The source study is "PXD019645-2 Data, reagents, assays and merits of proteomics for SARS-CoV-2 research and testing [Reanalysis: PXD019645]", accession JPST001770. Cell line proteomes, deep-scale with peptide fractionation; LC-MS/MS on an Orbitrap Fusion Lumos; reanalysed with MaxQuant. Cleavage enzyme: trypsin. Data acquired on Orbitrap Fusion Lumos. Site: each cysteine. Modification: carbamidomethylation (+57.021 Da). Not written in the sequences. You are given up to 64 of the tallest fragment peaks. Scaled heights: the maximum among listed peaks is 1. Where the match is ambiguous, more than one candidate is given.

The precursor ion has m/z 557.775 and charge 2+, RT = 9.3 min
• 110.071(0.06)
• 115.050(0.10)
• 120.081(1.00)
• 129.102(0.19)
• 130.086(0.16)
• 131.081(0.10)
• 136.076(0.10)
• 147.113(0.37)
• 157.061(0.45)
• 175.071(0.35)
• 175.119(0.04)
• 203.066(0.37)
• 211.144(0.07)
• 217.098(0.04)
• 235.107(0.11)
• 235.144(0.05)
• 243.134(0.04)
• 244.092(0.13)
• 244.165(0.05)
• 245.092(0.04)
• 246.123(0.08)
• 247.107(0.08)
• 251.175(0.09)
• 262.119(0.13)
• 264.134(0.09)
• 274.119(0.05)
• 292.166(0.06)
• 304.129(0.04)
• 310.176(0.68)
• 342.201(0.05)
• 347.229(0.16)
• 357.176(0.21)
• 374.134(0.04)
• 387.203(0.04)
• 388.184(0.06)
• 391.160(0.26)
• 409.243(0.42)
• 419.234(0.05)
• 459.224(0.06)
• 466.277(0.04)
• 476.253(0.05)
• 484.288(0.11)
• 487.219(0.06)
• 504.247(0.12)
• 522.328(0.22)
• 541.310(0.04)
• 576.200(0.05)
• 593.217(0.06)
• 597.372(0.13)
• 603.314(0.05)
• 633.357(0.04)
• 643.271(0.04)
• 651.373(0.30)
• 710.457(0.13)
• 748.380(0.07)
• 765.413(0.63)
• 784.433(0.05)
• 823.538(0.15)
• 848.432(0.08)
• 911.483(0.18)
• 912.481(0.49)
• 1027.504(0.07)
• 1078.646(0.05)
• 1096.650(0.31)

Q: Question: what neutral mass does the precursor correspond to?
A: M = (m/z − 1.00728) × 2 = 1113.535 Da.

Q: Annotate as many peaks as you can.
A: 147.11 y_1+ +K, 310.18 y_2+ +Y, 409.24 y_3+ +V, 522.33 y_4+ +I, 651.37 y_5+ +E, 765.41 y_6+ +N, 912.48 y_7+ +F, 1027.50 y_8+ +D, 203.07 b_2+ +SD, 593.22 b_5+ +FNE, 129.10 y_1-H2O+, 130.09 y_1-NH3+, 292.17 y_2-H2O+, 633.36 y_5-H2O+, 748.38 y_6-NH3+, 175.07 a_2+, 243.13 int(EI), 244.09 int(NE), 262.12 int(FN), 342.20 int(EIV), 357.18 int(NEI), 391.16 int(FNE), 504.25 int(FNEI), 120.08 F immonium, 136.08 Y immonium

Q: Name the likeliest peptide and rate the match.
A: SDFNEIVYK [99%]